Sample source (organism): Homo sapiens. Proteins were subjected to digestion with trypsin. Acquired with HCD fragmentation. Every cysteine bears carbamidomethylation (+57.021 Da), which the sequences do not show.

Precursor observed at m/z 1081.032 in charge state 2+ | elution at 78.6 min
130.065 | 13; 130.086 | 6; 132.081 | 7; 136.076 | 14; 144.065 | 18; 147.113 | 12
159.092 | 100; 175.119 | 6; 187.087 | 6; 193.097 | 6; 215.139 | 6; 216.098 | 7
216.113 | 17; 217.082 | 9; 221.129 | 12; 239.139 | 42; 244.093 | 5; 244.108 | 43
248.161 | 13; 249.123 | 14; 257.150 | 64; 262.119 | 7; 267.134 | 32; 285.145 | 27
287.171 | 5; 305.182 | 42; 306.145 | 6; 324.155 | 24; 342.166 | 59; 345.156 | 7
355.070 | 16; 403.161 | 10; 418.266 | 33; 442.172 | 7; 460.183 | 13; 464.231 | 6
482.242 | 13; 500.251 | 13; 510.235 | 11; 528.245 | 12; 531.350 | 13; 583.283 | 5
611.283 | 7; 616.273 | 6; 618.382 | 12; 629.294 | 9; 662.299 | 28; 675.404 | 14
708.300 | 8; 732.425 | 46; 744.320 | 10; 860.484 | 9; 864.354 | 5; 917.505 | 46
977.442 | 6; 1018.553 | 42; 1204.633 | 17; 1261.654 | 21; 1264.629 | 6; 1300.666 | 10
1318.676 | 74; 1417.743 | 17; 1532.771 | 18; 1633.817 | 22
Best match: (+42.01)-EIGWTDVGGWTGQGGSILGTK
Estimated confidence: confident
Not ruled out: none found
Modifications: acetylation on the N-terminus | Formula: C96H145N25O32 | Theoretical neutral mass: 2160.0487 Da | Intensity explained: 79% | Protein match: ATP-dependent 6-phosphofructokinase, platelet type (PFKP, Q01813) | Protein's organism: Homo sapiens | Observed mass: 2160.049 Da
What each peak is:
| m/z | ion |
|---|---|
| 130.086 | y1-NH3 |
| 144.065 | a1 |
| 147.113 | y1 |
| 159.092 | W immonium |
| 216.113 | internal GW-CO |
| 217.082 | internal TD |
| 244.108 | internal GW |
| 248.161 | y2 |
| 257.150 | a2 |
| 267.134 | b2-H2O |
| 285.145 | b2 |
| 287.171 | y3-H2O |
| 305.182 | y3 |
| 324.155 | b3-H2O |
| 342.166 | b3 |
| 345.156 | internal GWT |
| 403.161 | internal WTD |
| 418.266 | y4 |
| 460.183 | internal GWTD |
| 500.251 | a4 |
| 510.235 | b4-H2O |
| 528.245 | b4 |
| 531.350 | y5 |
| 611.283 | b5-H2O |
| 618.382 | y6 |
| 629.294 | b5 |
| 675.404 | y7 |
| 732.425 | y8 |
| 744.320 | b6 |
| 860.484 | y9 |
| 917.505 | y10 |
| 1018.553 | y11 |
| 1204.633 | y12 |
| 1261.654 | y13 |
| 1300.666 | y14-H2O |
| 1318.676 | y14 |
| 1417.743 | y15 |
| 1532.771 | y16 |
| 1633.817 | y17 |